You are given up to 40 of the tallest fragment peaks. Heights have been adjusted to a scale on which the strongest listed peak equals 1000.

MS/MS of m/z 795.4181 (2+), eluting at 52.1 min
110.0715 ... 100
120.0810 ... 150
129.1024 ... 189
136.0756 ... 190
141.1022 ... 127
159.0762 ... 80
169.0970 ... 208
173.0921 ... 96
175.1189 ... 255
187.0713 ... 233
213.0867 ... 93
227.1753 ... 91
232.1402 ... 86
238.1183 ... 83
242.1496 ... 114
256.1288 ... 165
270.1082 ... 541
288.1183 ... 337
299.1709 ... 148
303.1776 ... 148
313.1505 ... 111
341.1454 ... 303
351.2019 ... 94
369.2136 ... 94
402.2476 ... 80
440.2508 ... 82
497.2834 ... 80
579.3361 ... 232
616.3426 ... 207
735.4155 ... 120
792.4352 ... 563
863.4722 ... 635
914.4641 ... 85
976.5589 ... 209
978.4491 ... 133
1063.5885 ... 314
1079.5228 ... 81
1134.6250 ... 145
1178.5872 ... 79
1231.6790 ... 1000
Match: GETAPASLAGGYLVAGR, 0.99
Calculated monoisotopic mass: 1588.8209 Da
Precursor error: +0.5 ppm
Explained intensity: 81%
Cleavages seen: 13 of 16
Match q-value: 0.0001
Measured neutral mass: 1588.822 Da
Order not shown by the fragments: G1-E2, G11-L13
Peak labels: 1231.6790 y13; 863.4722 y9; 792.4352 y8; 270.1082 b3-H2O; 288.1183 b3; 1063.5885 y11; 341.1454 b4-H2O; 175.1189 y1; 187.0713 b2; 976.5589 y10; 169.0970 int AP; 616.3426 y13²⁺; 136.0756 imm Y; 256.1288 int PAS; 299.1709 int LAGG; 303.1776 y3; 1134.6250 y12; 141.1022 int AP-CO; 735.4155 y7; 242.1496 int LAG; 173.0921 int TA; 369.2136 int PASL; 232.1402 y2; 238.1183 int PAS-H2O; 440.2508 int PASLA; 159.0762 a2; 402.2476 y4

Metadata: The sample derives from Moorella thermoacetica ATCC 39073. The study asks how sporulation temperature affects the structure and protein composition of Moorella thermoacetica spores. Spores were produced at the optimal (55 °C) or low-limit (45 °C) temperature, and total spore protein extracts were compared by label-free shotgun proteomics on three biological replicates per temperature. Conditions of this sample: strain: ATCC 39073; material: spores; treatment: sporulation at 55 °C; medium: meat liver agar; extract: total spore protein extract. Cleavage enzyme: trypsin. The measurements used Exactive Plus as the mass spectrometer and HCD for fragmentation.